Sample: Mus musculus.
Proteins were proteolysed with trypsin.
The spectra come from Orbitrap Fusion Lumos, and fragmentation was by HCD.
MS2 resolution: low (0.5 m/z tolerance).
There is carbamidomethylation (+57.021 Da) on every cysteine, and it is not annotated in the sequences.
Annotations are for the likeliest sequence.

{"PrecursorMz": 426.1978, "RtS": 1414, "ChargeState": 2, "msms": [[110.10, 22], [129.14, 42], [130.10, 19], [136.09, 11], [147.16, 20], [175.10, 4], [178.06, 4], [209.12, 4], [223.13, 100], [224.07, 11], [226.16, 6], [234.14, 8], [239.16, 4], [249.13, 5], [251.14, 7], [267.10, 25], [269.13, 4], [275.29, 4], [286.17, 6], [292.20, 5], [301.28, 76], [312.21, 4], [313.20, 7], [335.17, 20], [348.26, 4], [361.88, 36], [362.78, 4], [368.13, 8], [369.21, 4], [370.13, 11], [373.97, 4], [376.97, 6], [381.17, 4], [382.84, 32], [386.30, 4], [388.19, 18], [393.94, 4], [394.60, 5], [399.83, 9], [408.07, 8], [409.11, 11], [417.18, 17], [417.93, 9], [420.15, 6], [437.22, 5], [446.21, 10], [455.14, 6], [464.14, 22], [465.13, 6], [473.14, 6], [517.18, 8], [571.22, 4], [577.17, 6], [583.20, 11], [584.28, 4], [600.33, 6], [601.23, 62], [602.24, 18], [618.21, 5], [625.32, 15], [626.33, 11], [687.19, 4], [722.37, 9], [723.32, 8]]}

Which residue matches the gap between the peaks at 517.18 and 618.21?
Observed 101.03, residue mass 101.05, matched to threonine (T).

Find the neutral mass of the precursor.
The m/z less the proton mass (1.00728), all multiplied by 2, is 850.381 Da.

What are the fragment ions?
{"147.16": "y1 +K", "234.14": "y2 +S", "335.17": "y3 +T", "464.14": "y4 +E", "601.23": "y5 +H", "301.28": "y5++", "382.84": "y6++ +Y", "251.14": "b2 +SY", "388.19": "b3 +H", "517.18": "b4 +E", "618.21": "b5 +T", "129.14": "y1-H2O", "446.21": "y4-H2O", "583.20": "y5-H2O", "370.13": "b3-H2O", "600.33": "b5-H2O", "687.19": "b6-H2O", "223.13": "a2", "417.18": "prec-H2O++", "110.10": "imm H", "136.09": "imm Y", "465.13": "y4 iso1", "602.24": "y5 iso1"}

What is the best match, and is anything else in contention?
SYHETSK, probability 99%

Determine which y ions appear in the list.
y1, y2, y3, y4, y5 and y6.

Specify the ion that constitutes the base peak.
m/z 223.13 corresponds to a2, i.e. the first 2 residues (SY), charge 1+, minus CO.

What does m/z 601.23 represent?
m/z 601.23 is due to y5, that is, the last 5 residues (HETSK), charge 1+.